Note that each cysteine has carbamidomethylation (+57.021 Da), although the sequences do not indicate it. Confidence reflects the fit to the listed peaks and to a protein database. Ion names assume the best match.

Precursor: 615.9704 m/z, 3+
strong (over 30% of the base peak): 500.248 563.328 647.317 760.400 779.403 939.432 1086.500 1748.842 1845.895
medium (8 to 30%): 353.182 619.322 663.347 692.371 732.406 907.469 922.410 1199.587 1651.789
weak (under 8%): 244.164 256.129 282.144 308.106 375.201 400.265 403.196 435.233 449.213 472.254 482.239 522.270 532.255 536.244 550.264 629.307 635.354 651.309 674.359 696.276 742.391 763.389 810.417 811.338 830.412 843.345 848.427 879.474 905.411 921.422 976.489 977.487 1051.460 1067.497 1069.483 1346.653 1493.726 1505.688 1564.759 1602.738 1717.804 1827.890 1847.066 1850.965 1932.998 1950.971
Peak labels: y6 (779.403) | y7 (939.432) | b7 (760.400) | b6 (647.317) | p (1845.895) | y8 (1086.500) | y14 (1748.842) | y4 (563.328) | b5 (500.248) | b8 (907.469) | y5 (692.371) | a7 (732.406) | a6 (619.322) | y7-NH3 (922.410) | y13 (1651.789) | y9 (1199.587) | internal PSAFFL (663.347) | b4 (353.182) | a8 (879.474) | internal PSAFF (550.264) | a5 (472.254) | internal PSAF (403.196) | b13 (1602.738) | internal SEYR (536.244) | y3 (400.265) | y5-H2O (674.359) | y12 (1564.759) | b6-H2O (629.307) | b7-H2O (742.391) | y11 (1493.726) | y8-NH3 (1069.483) | internal EYR (449.213) | b9 (1067.497) | y7-H2O (921.422) | b3 (282.144) | b5-H2O (482.239) | y10 (1346.653) | internal PSA (256.129) | internal FC (308.106) | y2 (244.164)
Assignment: PPSAFFLFCSEYRPK
Confidence: near certain, 99%
Elemental formula: C88H124N20O22S | Monoisotopic mass: 1844.8920 Da | Error: -1.4 ppm | Explained intensity: 92% | Backbone bonds with an ion: 13 of 14 | Precursor neutral mass: 1844.889 Da | Order not shown by the fragments: P14-K15

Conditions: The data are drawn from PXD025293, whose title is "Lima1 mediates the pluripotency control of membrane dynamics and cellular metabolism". Source organism: Mus musculus. Experimental condition: treatment: proximity-dependent biotinylation of Lima1 interactors; extract: anti-biotin antibody enrichment of biotinylated peptides. Protease: trypsin. Recorded on timsTOF Pro. Processing: isotope clusters collapsed and converted to charge 1; other peaks left as measured.